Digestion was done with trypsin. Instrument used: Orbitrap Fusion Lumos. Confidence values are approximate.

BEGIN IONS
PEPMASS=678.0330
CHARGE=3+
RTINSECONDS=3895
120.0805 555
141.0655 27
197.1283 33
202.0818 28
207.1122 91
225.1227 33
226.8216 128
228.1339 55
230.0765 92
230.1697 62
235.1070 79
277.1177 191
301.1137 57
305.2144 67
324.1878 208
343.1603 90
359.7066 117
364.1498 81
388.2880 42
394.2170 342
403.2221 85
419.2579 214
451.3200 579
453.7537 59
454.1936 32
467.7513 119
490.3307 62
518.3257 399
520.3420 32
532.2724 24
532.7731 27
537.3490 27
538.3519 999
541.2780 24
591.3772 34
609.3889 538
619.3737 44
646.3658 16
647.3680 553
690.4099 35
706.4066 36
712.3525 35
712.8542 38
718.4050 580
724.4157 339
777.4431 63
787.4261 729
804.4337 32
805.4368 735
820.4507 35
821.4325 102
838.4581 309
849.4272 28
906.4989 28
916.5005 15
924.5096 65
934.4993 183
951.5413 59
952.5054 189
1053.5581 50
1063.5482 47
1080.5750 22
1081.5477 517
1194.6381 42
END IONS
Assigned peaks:
m/z 451.3200: y1 +K(+304.21)
m/z 538.3519: y2 +S
m/z 609.3889: y3 +A
m/z 724.4157: y4 +D
m/z 838.4581: y5 +N
m/z 951.5413: y6 +L
m/z 1080.5750: y7 +E
m/z 419.2579: b1 +(+304.21)-N
m/z 518.3257: b2 +V
m/z 647.3680: b3 +E
m/z 718.4050: b4 +A
m/z 805.4368: b5 +S
m/z 952.5054: b6 +F
m/z 1081.5477: b7 +E
m/z 1194.6381: b8 +L
m/z 520.3420: y2-H2O
m/z 591.3772: y3-H2O
m/z 706.4066: y4-H2O
m/z 820.4507: y5-H2O
m/z 821.4325: y5-NH3
m/z 787.4261: b5-H2O
m/z 934.4993: b6-H2O
m/z 490.3307: a2
m/z 619.3737: a3
m/z 690.4099: a4
m/z 777.4431: a5
m/z 924.5096: a6
m/z 1053.5581: a7
m/z 202.0818: int(ND-CO)
m/z 207.1122: int(SF-CO)
m/z 228.1339: int(LN)
m/z 230.0765: int(ND)
m/z 235.1070: int(SF)
m/z 277.1177: int(FE)
m/z 301.1137: int(NDA)
m/z 343.1603: int(LND)
m/z 364.1498: int(SFE)
m/z 120.0805: immonium F
m/z 305.2144: whole tag
Call: (+304.21)-NVEASFELNDASK(+304.21) [0.99]
Molecular formula: C76[13C]14H144N18[15N]4O30
Matched intensity: 85%
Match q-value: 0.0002
Residues the ladder does not order: none